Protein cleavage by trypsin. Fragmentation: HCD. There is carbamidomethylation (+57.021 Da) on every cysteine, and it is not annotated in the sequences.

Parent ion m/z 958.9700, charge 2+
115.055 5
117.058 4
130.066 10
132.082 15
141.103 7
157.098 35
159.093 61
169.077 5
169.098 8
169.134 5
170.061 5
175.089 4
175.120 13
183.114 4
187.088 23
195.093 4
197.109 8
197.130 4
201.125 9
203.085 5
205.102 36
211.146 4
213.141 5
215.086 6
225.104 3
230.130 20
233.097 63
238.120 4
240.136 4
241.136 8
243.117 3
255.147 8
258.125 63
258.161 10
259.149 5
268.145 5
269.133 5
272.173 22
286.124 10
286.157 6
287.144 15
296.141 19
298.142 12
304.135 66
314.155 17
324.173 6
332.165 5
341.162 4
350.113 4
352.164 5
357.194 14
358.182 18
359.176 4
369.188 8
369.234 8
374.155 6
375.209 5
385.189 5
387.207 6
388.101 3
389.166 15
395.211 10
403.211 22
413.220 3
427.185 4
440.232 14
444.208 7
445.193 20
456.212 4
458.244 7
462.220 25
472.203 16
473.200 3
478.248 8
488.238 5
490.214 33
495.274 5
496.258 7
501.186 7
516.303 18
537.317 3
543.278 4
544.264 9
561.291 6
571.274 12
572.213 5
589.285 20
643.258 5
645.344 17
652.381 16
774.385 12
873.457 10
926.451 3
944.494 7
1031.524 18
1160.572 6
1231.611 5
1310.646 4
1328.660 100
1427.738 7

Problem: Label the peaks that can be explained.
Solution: int PA-CO = 141.103 | immonium W = 159.093 | int PA = 169.098 | int VP-CO = 169.134 | int MA-CO = 175.089 | y1+ = 175.120 | int VP = 197.130 | int MA = 203.085 | a2+ = 205.102 | b2-H2O+ = 215.086 | int AW-CO = 230.130 | b2+ = 233.097 | y2-NH3+ = 255.147 | int AW = 258.125 | int WV-CO = 258.161 | y2+ = 272.173 | b3-H2O+ = 286.124 | int WV = 286.157 | int PAE = 298.142 | b3+ = 304.135 | int AWV = 357.194 | int MAW = 389.166 | y3+ = 403.211 | int PAESA = 456.212 | a4+ = 462.220 | b4-H2O+ = 472.203 | int MAWV = 488.238 | b4+ = 490.214 | y4+ = 516.303 | a5+ = 561.291 | b5-H2O+ = 571.274 | b5+ = 589.285 | y5+ = 645.344 | y6+ = 774.385 | y7+ = 873.457 | y8+ = 944.494 | y9+ = 1031.524 | y10+ = 1160.572 | y11+ = 1231.611 | y12-H2O+ = 1310.646 | y12+ = 1328.660 | y13+ = 1427.738

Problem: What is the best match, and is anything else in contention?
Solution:
1. TMAWVPAESAVEELMPR (high)

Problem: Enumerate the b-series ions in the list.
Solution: b2, b3, b4 and b5.

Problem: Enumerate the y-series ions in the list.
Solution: y1, y2, y3, y4, y5, y6, y7, y8, y9, y10, y11, y12 and y13.

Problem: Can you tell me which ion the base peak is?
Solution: m/z: 1328.660 | Ion: y12+ | Description: the last 12 residues (PAESAVEELMPR), charge 1+

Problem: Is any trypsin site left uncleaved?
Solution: Zero.